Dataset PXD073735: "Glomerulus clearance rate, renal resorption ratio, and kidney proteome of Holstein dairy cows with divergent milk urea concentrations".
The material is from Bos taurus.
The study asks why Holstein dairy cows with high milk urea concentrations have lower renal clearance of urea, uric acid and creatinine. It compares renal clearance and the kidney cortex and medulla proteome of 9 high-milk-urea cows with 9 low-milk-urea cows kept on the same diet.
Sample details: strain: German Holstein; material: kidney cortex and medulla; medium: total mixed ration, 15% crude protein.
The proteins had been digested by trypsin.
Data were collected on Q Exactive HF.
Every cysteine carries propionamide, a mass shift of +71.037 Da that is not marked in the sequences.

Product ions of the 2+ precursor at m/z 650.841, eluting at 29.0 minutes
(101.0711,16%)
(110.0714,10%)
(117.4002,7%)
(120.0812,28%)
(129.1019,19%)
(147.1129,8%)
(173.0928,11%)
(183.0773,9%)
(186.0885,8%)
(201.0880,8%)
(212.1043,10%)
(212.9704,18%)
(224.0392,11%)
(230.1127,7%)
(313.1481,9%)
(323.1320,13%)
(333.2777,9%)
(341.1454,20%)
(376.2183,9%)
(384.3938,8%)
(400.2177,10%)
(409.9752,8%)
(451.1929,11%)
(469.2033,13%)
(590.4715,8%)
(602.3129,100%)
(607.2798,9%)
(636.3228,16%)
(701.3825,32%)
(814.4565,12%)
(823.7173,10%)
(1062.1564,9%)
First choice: EAGTQIVPETQK (confidence 99%)
Modified residues: none
Calculated mass: 1299.6670 Da
Share of listed intensity explained: 58%
Bonds covered: 6 of 11
Protein's organism: Bos taurus
Peak annotations:
(101.0711,16%) "immonium Q"
(110.0714,10%) "n/a"
(117.4002,7%) "n/a"
(120.0812,28%) "n/a"
(129.1019,19%) "y1-H2O"
(147.1129,8%) "y1"
(173.0928,11%) "a2"
(183.0773,9%) "b2-H2O"
(186.0885,8%) "n/a"
(201.0880,8%) "b2"
(212.1043,10%) "n/a"
(212.9704,18%) "n/a"
(224.0392,11%) "n/a"
(230.1127,7%) "a3"
(313.1481,9%) "n/a"
(323.1320,13%) "n/a"
(333.2777,9%) "n/a"
(341.1454,20%) "b4-H2O"
(376.2183,9%) "y3"
(384.3938,8%) "n/a"
(400.2177,10%) "int(GTQI)"
(409.9752,8%) "n/a"
(451.1929,11%) "n/a"
(469.2033,13%) "b5-H2O"
(590.4715,8%) "n/a"
(602.3129,100%) "y5"
(607.2798,9%) "n/a"
(636.3228,16%) "n/a"
(701.3825,32%) "y6"
(814.4565,12%) "y7"
(823.7173,10%) "n/a"
(1062.1564,9%) "n/a"